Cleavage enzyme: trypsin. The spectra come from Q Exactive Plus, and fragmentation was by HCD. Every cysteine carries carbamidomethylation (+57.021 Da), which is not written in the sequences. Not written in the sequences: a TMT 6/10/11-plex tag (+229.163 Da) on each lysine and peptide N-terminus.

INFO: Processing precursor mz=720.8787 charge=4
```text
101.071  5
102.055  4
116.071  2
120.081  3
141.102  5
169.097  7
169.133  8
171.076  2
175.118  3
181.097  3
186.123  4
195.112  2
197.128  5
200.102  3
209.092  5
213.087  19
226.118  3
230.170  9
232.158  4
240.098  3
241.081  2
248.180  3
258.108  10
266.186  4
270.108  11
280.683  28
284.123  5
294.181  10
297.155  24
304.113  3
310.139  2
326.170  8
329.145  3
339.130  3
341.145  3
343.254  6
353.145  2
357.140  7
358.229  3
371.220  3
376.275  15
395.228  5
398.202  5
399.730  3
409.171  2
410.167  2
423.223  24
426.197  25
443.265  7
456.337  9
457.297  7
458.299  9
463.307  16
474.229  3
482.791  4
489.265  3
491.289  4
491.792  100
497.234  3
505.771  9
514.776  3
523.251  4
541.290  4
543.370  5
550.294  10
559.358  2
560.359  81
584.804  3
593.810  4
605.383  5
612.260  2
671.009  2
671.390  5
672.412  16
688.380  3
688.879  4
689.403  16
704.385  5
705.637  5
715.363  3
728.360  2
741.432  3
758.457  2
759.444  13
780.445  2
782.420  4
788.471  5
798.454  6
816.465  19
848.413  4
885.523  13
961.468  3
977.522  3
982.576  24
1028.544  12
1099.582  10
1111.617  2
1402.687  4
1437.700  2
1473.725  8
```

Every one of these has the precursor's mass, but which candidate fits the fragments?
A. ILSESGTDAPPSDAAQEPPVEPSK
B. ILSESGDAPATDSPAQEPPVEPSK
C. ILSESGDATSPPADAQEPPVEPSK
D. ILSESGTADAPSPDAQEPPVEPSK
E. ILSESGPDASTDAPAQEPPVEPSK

Candidate E: ILSESGPDASTDAPAQEPPVEPSK. Matched ions (b and y): 18 for A, 21 for B, 18 for C, 18 for D and 23 for E.

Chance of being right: 99%
Annotation:
376.275 y1
463.307 y2
232.158 y2²⁺
560.359 y3
280.683 y3²⁺
689.403 y4
788.471 y5
885.523 y6
443.265 y6²⁺
982.576 y7
491.792 y7²⁺
1111.617 y8
704.385 y11²⁺
343.254 b1
456.337 b2
543.370 b3
672.412 b4
759.444 b5
816.465 b6
1028.544 b8
1099.582 b9
1402.687 b12
1473.725 b13
671.390 y4-H2O
482.791 y7-H2O²⁺
741.432 b5-H2O
798.454 b6-H2O
141.102 internal AP-CO
169.097 internal AP
169.133 internal PV-CO
195.112 internal PP
197.128 internal PV
200.102 internal AQ
213.087 internal PD
240.098 internal QE-H2O
258.108 internal QE
270.108 internal GPD
284.123 internal PDA
294.181 internal PPV
297.155 internal PAQ
304.113 internal SES
326.170 internal PVE
329.145 internal AQE
341.145 internal GPDA
357.140 internal SGPD
423.223 internal EPPV
426.197 internal PAQE
523.251 internal PAQEP
101.071 immonium Q
102.055 immonium E
230.170 tag ion